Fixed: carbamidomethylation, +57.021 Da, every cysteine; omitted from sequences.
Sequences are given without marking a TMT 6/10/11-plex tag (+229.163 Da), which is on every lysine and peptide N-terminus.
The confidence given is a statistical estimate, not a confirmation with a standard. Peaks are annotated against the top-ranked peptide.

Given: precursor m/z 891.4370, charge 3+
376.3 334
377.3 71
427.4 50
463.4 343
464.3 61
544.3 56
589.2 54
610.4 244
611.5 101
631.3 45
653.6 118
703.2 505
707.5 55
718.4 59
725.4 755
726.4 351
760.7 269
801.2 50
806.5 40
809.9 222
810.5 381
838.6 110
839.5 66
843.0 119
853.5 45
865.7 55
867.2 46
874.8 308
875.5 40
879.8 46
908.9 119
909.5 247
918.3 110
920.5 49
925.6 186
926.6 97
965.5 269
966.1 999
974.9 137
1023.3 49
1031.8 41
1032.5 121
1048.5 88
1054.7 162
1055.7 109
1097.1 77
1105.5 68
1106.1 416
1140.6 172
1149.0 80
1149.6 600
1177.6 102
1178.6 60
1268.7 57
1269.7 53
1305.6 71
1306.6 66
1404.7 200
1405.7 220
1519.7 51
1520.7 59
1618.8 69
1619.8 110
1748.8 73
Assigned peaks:
- 376.3: y1
- 463.4: y2
- 610.4: y3
- 725.4: y4
- 838.6: y5
- 925.6: y6
- 1054.7: y7
- 1268.7: y9
- 544.3: b3
- 631.3: b4
- 718.4: b5
- 920.5: b7
- 1048.5: b8
- 1177.6: b9
- 1305.6: b10
- 653.6: b10++
- 1404.7: b11
- 703.2: b11++
- 1519.7: b12
- 760.7: b12++
- 1618.8: b13
- 809.9: b13++
- 874.8: b14++
- 918.3: b15++
- 974.9: b16++
- 1105.5: b18++
- 1149.0: b19++
- 707.5: y4-H2O
- 865.7: b14-H2O++
- 908.9: b15-H2O++
- 965.5: b16-H2O++
- 377.3: y1 iso1
- 464.3: y2 iso1
- 611.5: y3 iso1
- 726.4: y4 iso1
- 839.5: y5 iso1
- 926.6: y6 iso1
- 1055.7: y7 iso1
- 1178.6: b9 iso1
- 1269.7: y9 iso1
- 1306.6: b10 iso1
- 1405.7: b11 iso1
- 1520.7: b12 iso1
Proposed peptide: GQESSSDQEQVDVESIDFSK
Probability correct: 99%
Close rivals: nothing close
Molecular formula: C106[13C]8H180N26[15N]2O45; Precursor mass error: +0.9 ppm; Matched intensity: 64%; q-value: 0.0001; Source protein: Chromosome alignment-maintaining phosphoprotein 1 (CHAMP1, Q96JM3); Organism: Homo sapiens; Residues whose order the peaks leave open: G1-E3, S6-D7

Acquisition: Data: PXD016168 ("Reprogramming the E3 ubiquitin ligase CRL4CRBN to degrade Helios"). The sample is from Homo sapiens. Conditions of this sample: run type: fraction series; strain: Jurkat; material: cells; health: T-cell acute lymphoblastic leukemia cell line; time: 4 hours; tmt channels: vehicle (DMSO) x3, ALV1 1 µM, ALV2 1 µM; fraction: 14. The protease here was trypsin. Precursors were fragmented using CID; instrument: Orbitrap Fusion Lumos. Fragment masses are of low resolution, good to about 0.5 m/z.